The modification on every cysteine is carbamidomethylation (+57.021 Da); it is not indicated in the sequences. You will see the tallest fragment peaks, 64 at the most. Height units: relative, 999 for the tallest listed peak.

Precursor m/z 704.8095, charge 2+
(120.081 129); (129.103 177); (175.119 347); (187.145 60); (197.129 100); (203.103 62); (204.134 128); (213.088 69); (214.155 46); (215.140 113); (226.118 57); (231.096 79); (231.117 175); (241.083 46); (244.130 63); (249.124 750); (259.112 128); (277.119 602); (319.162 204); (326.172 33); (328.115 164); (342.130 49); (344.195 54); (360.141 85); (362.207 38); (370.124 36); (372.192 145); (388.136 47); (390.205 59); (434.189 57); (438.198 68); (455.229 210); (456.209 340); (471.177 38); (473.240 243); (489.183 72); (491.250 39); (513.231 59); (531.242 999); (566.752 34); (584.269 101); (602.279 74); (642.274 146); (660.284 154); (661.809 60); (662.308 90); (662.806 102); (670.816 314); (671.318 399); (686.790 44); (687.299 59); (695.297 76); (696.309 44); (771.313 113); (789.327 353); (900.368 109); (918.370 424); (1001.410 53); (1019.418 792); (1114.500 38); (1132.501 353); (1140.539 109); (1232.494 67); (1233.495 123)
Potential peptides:
1. EFLTEEEPDDKG (high, 99%)
Theoretical neutral mass: 1407.6042 Da
Precursor mass error: +0.2 ppm
Share of listed intensity explained: 72%
Bonds covered: 9 of 11
From protein: Cyclin-dependent kinase 8 (CDK8, P49336)
Position in protein: 357-368
Species: Homo sapiens
Neutral mass: 1407.604 Da
Peak annotations: 120.081 = immonium F, 187.145 = internal LT-CO, 197.129 = internal LT-H2O, 203.103 = internal TE-CO, 204.134 = y(2), 213.088 = internal PD, 215.140 = internal LT, 231.096 = internal TE, 244.130 = internal DK, 249.124 = a(2), 277.119 = b(2), 319.162 = y(3), 328.115 = internal PDD, 342.130 = internal EPD, 360.141 = internal TEE, 362.207 = a(3), 370.124 = internal EEE-H2O, 372.192 = b(3)-H2O, 388.136 = internal EEE, 390.205 = b(3), 434.189 = y(4), 456.209 = internal PDDK, 471.177 = internal EEPD, 473.240 = b(4)-H2O, 489.183 = internal TEEE, 491.250 = b(4), 513.231 = y(5)-H2O, 531.242 = y(5), 566.752 = y(10)^2+, 602.279 = b(5)-H2O, 642.274 = y(6)-H2O, 660.284 = y(6), 771.313 = y(7)-H2O, 789.327 = y(7), 900.368 = y(8)-H2O, 918.370 = y(8), 1001.410 = y(9)-H2O, 1019.418 = y(9), 1114.500 = y(10)-H2O, 1132.501 = y(10)

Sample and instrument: Sample origin: Homo sapiens. Method used for fragmentation: HCD.